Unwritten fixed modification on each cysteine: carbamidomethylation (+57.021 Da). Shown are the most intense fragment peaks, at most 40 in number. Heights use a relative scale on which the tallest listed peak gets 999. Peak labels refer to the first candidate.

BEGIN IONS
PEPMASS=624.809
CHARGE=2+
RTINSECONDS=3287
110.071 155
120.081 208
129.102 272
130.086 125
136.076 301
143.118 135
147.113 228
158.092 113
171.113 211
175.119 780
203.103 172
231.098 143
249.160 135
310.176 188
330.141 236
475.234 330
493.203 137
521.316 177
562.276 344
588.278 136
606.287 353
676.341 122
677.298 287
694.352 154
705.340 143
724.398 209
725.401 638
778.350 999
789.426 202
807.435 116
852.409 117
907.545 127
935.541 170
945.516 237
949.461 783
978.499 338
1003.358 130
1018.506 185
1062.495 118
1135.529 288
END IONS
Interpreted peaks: 147.113 [y(1)] | 705.340 [y(6)] | 852.409 [y(7)] | 949.461 [y(8)] | 475.234 [y(8)++] | 1135.529 [y(10)] | 171.113 [b(2)] | 129.102 [y(1)-H2O] | 130.086 [y(1)-NH3] | 143.118 [a(2)] | 120.081 [immonium F]
Proposed sequence: IGEPFNEISDK
Assignment confidence: 99%
Mods: none
Bond coverage: 6 of 10
Order not shown by the fragments: N6-D10

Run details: Protein digestion was performed with trypsin. MS instrument: Orbitrap Exploris 480.